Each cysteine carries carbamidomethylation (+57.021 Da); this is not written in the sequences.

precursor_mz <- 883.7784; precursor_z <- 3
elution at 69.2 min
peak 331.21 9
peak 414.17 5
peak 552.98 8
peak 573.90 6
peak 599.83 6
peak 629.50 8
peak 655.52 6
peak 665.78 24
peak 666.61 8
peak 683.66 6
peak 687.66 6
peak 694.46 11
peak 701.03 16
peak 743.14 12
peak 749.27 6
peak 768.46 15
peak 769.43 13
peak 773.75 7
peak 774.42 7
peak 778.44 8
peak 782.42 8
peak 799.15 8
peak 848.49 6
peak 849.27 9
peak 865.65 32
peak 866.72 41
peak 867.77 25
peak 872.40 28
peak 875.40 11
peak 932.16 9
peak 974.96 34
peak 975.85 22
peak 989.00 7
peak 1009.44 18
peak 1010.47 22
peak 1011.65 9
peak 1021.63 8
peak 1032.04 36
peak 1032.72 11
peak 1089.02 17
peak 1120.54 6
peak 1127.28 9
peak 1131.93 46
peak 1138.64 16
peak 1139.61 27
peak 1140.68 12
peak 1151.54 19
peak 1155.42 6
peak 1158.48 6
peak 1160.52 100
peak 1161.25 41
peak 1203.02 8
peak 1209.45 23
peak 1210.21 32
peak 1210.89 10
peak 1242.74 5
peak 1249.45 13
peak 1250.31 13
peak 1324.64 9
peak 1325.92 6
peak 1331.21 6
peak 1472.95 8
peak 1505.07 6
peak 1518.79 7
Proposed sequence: CAVGSILSEGEESPSPELIHLYQK[+6.0201]
Match confidence: high
Other possibilities: n/a
Modifications: a heavy SILAC label on K24 | Share of listed intensity explained: 36% | Bond coverage: 10 of 23 | Protein: Testis-expressed protein 264 homolog (Tex264, E9Q137) | Location: 94-117 | Protein's organism: Mus musculus | Order not shown by the fragments: C1-A2, S5-L7, S8-E9, G10-S13, P14-S15, P16-E17, H20-Q23
Annotated peaks:
mz,ion
331.21,b3
573.90,y9++
665.78,y11++
694.46,y5
865.65,b17++
866.72,y15++
974.96,y17++
1032.72,y8-NH3
1131.93,y20++
1160.52,y21++
1209.45,y22++
1249.45,b23++

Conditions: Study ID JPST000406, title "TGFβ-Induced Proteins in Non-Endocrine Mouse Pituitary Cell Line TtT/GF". Species sampled: Mus musculus. TtT/GF cells SILAC-labelled (light Arg/Lys vs 13C6 Arg/Lys); vehicle (light) mixed with TGFβ or SB431542 (heavy) samples; proteins fractionated into about 24 fractions; LC-MS/MS on LTQ Orbitrap. Sample conditions: strain: TtT/GF; material: cultured cells; silac mix: vehicle (light) and TGFβ (heavy); fraction: fraction 4. Digested with trypsin. Measured on LTQ Orbitrap. Fragment tolerance: 0.5 m/z.